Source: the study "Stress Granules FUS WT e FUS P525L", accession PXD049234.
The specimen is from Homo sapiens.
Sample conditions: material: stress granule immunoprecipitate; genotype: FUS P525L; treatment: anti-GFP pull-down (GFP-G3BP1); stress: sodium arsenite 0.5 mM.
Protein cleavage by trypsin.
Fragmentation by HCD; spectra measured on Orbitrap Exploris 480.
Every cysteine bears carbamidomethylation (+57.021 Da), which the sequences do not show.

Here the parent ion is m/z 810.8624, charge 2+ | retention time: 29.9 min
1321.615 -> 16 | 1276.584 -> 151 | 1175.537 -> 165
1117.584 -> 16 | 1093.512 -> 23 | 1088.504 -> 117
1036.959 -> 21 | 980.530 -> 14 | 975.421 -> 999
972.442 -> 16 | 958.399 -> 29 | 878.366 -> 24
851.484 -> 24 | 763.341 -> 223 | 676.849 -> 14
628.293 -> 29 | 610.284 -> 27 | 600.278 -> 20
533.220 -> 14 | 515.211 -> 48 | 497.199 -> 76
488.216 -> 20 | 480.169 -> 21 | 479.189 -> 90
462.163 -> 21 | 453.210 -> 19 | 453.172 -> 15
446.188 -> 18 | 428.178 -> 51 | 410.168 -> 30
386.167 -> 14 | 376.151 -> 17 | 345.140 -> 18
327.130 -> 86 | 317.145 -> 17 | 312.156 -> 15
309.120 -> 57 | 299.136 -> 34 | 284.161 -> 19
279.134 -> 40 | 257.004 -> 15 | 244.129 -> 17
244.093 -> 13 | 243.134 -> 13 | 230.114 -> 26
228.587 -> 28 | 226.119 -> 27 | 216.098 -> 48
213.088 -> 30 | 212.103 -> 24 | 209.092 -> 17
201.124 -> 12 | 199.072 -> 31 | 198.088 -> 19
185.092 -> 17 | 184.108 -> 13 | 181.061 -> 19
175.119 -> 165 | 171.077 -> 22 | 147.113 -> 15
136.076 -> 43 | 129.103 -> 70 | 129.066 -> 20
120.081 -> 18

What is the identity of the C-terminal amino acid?
R, that is, arginine.

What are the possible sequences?
ESQTSIPDYFYDR
Probability: 99%

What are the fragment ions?
immonium F = 120.081; immonium Y = 136.076; y1 = 175.119; internal PD-CO = 185.092; internal SQ-H2O = 198.088; b2-H2O = 199.072; internal SI = 201.124; internal QT-H2O = 212.103; internal PD = 213.088; internal SQ = 216.098; internal QT = 230.114; a3 = 317.145; b3-H2O = 327.130; b3 = 345.140; internal PDY = 376.151; b4-H2O = 428.178; b4 = 446.188; y3 = 453.210; y7++ = 488.216; b5-H2O = 515.211; b5 = 533.220; y4 = 600.278; b6-H2O = 628.293; y5 = 763.341; y6 = 878.366; y7-NH3 = 958.399; y7 = 975.421; y8 = 1088.504; y9 = 1175.537; y10 = 1276.584